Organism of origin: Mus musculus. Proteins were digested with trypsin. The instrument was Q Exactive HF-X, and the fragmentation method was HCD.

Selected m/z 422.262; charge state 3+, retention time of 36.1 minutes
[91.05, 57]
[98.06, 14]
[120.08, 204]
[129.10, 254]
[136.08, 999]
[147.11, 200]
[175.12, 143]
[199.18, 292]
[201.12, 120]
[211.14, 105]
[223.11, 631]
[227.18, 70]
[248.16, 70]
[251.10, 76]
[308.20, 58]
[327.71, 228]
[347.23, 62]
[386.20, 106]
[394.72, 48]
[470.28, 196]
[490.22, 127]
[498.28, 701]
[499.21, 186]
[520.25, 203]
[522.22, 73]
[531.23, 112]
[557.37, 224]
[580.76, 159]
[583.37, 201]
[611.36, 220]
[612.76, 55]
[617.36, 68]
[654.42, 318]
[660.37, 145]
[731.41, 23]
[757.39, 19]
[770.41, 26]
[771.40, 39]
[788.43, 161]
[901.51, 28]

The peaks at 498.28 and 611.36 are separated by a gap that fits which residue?
Gap of 113.08 observed, consistent with residue mass 113.08 for leucine or isoleucine (L/I).

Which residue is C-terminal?
The residue is lysine (K).

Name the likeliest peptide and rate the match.
QRAAAIPPIVTK (confidence 99%)

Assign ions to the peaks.
y1-H2O 129.10 | y1 147.11 | y2 248.16 | int(IPP) 308.20 | y6^2+ 327.71 | y3 347.23 | a5 470.28 | b5 498.28 | y5 557.37 | a6 583.37 | b6 611.36 | y6 654.42

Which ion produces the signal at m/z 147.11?
m/z: 147.11 | Ion: y1 | Description: the last residue (K), charge 1+

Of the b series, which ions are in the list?
b5 and b6.

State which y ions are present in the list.
y1, y2, y3, y5 and y6.